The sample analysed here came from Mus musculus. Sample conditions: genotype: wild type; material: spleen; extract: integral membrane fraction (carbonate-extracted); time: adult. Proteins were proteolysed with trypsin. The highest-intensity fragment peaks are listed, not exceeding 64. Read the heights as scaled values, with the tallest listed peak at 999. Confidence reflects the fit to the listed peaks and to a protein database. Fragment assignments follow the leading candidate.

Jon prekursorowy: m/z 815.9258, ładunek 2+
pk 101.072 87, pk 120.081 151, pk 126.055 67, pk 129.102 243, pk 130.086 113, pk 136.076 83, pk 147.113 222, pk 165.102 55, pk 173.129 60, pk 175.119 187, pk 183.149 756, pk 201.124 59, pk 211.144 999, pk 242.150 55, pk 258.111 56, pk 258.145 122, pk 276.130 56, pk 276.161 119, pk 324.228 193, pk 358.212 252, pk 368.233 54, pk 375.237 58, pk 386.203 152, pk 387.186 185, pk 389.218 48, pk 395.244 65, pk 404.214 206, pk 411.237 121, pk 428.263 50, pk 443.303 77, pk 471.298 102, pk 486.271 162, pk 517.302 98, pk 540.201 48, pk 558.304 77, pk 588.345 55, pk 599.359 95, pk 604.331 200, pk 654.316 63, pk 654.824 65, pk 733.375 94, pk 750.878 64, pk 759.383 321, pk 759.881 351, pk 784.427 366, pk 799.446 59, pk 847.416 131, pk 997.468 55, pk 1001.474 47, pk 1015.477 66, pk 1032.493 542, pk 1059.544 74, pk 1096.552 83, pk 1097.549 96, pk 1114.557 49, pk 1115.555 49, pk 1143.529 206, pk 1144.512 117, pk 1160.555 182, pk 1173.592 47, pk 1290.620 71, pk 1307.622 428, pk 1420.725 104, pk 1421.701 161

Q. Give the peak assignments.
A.
mz,ion
147.11,y1 +K
404.21,y3 +QE
517.30,y4 +I
604.33,y5 +S
733.38,y6 +E
847.42,y7 +N
1032.49,y9 +GQ
1160.56,y10 +Q
1307.62,y11 +F
654.32,y11++
759.38,y13++ +PI
211.14,b2 +IP
324.23,b3 +I
471.30,b4 +F
599.36,b5 +Q
784.43,b7 +GQ
1114.56,b10 +NES
129.10,y1-H2O
130.09,y1-NH3
258.15,y2-H2O
386.20,y3-H2O
387.19,y3-NH3
1015.48,y9-NH3
1143.53,y10-NH3
750.88,y13-NH3++
1096.55,b10-H2O
183.15,a2
443.30,a4
173.13,int(SI-CO)
201.12,int(SI)
242.15,int(IQ)
258.11,int(QE)
358.21,int(PIF)
389.22,int(IFQ)
486.27,int(PIFQ)
101.07,immonium Q
120.08,immonium F
759.88,y13++ isotope
1097.55,b10-H2O isotope
1115.56,b10 isotope

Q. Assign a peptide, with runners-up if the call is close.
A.
  IPIFQGQNESIQEK, 0.99

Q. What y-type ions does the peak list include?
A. y1, y3, y4, y5, y6, y7, y9, y10, y11 and y13.

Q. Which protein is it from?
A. CD209 antigen-like protein B (Cd209b, Q8CJ91), residues 134 to 147.

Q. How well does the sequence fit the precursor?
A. The deviation from the calculated m/z of 815.9254 is +0.5 ppm.

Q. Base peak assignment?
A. The peak at m/z 211.144 is assigned to b2, which represents the first 2 residues (IP), charge 1+.